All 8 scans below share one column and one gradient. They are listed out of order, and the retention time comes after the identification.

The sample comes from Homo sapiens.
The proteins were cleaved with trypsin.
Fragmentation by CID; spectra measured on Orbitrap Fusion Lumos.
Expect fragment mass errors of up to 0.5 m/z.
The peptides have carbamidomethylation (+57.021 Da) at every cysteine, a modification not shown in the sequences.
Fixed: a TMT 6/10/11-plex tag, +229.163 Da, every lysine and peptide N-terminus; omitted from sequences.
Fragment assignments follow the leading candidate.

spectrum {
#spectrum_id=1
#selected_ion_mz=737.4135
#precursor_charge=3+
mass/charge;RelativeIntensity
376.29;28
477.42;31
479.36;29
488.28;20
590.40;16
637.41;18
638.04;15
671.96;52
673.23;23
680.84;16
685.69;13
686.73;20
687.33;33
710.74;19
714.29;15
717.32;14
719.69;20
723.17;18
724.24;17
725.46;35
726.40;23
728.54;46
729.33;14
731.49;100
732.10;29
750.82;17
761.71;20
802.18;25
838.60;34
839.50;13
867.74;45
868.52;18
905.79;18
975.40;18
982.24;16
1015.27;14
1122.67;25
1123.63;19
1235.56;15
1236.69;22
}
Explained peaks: 376.29 (y1), 477.42 (y2), 488.28 (y6++ or b7-H2O++), 590.40 (y3), 687.33 (b10++), 725.46 (y10++), 728.54 (b11-H2O++), 731.49 (precursor-H2O+++), 802.18 (b12-H2O++), 838.60 (y5), 839.50 (y5 isotope), 867.74 (b13++), 1122.67 (b8), 1123.63 (b8 isotope)
Sequences that fit:
1. ALFAETMELHTFLTK	99%
Eluted at 143.9 min

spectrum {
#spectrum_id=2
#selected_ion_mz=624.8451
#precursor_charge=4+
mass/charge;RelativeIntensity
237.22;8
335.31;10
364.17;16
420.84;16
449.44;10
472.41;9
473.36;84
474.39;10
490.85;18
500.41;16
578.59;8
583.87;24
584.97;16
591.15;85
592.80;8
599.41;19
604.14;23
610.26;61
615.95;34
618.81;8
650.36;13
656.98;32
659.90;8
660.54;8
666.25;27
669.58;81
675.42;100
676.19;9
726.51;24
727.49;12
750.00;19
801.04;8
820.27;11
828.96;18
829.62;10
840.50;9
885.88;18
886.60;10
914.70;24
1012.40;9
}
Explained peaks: 335.31 (y4++), 364.17 (b4++ or y5++), 420.84 (b5++), 449.44 (b6++), 473.36 (y2), 474.39 (y2 isotope), 583.87 (b8-H2O++), 591.15 (b11+++ or y12+++), 592.80 (b8++), 599.41 (y7++), 610.26 (b12+++), 650.36 (b9++), 656.98 (y8++), 669.58 (y4), 675.42 (b14+++), 726.51 (y5), 750.00 (y9++), 828.96 (y11++), 840.50 (b5), 885.88 (y12++ or b11++), 914.70 (b12++)
Sequences that fit:
1. HNMDIGTWDNKGPVPK	99%
Eluted at 91.2 min

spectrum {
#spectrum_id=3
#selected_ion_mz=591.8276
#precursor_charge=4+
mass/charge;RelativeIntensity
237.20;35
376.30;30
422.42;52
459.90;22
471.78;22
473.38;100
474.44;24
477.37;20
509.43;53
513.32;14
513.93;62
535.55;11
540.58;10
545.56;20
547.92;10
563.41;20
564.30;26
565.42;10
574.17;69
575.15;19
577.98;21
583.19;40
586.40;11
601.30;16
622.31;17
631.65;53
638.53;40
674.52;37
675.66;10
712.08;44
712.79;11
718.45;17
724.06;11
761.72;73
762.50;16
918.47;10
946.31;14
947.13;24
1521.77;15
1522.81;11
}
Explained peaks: 237.20 (y2++), 376.30 (y1), 422.42 (y5++), 459.90 (b6++), 471.78 (y6++), 473.38 (y2), 474.44 (y2 isotope), 509.43 (b7++), 513.32 (a3), 545.56 (y7++), 574.17 (b8++), 586.40 (y3), 601.30 (y8-NH3++ or y8-H2O++), 638.53 (b9++), 674.52 (y9++), 712.08 (b10++), 724.06 (y10++), 761.72 (b11++), 918.47 (b6), 946.31 (b14++), 1521.77 (b11), 1522.81 (b11 isotope)
Sequences that fit:
1. TPITFEVEEFVPCIPK	99%
Eluted at 145.7 min

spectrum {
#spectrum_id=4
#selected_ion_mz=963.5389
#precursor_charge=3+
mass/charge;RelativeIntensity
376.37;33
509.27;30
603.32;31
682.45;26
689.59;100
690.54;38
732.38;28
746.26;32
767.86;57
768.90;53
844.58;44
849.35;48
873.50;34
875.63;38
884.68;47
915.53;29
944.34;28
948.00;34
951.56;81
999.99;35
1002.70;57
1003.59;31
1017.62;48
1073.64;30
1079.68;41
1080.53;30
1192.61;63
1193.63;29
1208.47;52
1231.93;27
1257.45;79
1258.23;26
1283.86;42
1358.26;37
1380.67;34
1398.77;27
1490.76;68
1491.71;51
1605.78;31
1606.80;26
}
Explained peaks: 376.37 (y1), 603.32 (y3), 746.26 (b11++), 844.58 (y5), 849.35 (y14++), 915.53 (y6), 944.34 (b15++), 1002.70 (y7), 1003.59 (y7 isotope), 1073.64 (y8), 1079.68 (b18++ or b7), 1192.61 (b8), 1193.63 (b8 isotope), 1257.45 (b21++), 1283.86 (y10), 1398.77 (y11), 1490.76 (b11), 1491.71 (b11 isotope), 1605.78 (b12), 1606.80 (b12 isotope)
Sequences that fit:
1. TEETLFEIQGIDPIASAIQNLK	99%
Eluted at 152.3 min

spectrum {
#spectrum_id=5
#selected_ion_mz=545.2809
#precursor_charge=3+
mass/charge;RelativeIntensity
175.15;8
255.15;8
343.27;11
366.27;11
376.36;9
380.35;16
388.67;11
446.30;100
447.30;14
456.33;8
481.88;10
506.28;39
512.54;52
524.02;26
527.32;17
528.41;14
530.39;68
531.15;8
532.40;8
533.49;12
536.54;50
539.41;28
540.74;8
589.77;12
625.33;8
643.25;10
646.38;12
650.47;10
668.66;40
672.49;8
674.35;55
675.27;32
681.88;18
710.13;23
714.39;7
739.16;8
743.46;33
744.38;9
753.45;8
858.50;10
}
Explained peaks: 175.15 (y1), 255.15 (y2-NH3), 343.27 (y3), 388.67 (b5++), 446.30 (b6++), 456.33 (y4), 481.88 (b7++), 532.40 (a3), 539.41 (precursor-H2O+++), 589.77 (b9++), 646.38 (b10++), 672.49 (y6), 681.88 (b11++), 743.46 (y7), 744.38 (y7 isotope), 858.50 (y8)
Sequences that fit:
1. RSSSEDAESLAPR	99%
Eluted at 33.0 min

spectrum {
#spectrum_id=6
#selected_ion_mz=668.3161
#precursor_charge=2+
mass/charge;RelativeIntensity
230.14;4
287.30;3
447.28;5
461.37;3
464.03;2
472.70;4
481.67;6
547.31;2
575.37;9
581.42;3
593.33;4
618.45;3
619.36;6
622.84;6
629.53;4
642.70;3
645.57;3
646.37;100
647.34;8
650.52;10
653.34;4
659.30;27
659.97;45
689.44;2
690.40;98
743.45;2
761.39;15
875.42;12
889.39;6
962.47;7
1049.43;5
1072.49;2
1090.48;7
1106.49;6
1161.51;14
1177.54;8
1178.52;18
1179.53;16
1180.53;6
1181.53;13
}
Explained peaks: 287.30 (b1), 447.28 (b2), 461.37 (y4), 547.31 (a3), 575.37 (b3 or y5), 646.37 (y6), 647.34 (y6 isotope), 659.30 (precursor-H2O++), 690.40 (b4), 761.39 (y7 or b5), 875.42 (b6), 889.39 (y8), 962.47 (b7), 1049.43 (y9), 1072.49 (b8-H2O), 1090.48 (b8), 1161.51 (b9)
Sequences that fit:
1. GCQDANSQAR	99%
Eluted at 11.9 min

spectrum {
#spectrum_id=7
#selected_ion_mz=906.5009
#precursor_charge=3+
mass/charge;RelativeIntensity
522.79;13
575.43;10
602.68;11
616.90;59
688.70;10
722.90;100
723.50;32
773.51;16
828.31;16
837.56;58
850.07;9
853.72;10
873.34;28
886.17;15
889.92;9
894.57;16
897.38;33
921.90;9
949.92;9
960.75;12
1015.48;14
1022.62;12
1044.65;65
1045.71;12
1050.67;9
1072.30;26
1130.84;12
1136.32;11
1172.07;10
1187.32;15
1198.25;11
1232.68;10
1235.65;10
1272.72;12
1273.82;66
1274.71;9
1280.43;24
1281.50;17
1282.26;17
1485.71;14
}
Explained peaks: 522.79 (y7++), 575.43 (y3), 616.90 (b7++), 688.70 (y4), 722.90 (b9++), 773.51 (b10++), 837.56 (b11++), 886.17 (b12++), 921.90 (y12++), 949.92 (b13++), 1015.48 (b14++), 1044.65 (y7), 1045.71 (y7 isotope), 1050.67 (y15++), 1072.30 (b15++), 1130.84 (y16++), 1136.32 (b16++), 1172.07 (b17++), 1187.32 (y17++), 1232.68 (b7), 1273.82 (y9), 1274.71 (y9 isotope), 1485.71 (y11)
Sequences that fit:
1. DLCSGLKPDTQPQMIQAK	99%
Eluted at 98.8 min

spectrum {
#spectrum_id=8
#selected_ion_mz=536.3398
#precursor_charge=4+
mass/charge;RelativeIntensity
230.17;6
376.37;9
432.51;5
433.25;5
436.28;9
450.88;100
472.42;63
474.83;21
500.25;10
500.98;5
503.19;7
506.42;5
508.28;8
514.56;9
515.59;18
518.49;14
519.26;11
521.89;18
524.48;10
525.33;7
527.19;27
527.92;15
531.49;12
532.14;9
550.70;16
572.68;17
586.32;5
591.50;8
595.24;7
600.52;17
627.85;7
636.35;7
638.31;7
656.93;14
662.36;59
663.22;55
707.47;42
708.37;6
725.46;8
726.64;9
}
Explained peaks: 376.37 (y1), 436.28 (b5++), 472.42 (y4++), 500.25 (b6++), 521.89 (y5++), 532.14 (precursor-H2O++++), 550.70 (b7++), 572.68 (y6++), 586.32 (b3), 591.50 (b8-H2O++), 600.52 (b8++), 636.35 (y7++)
Sequences that fit:
1. RAEWVQTVPLKK	99%
Eluted at 88.5 min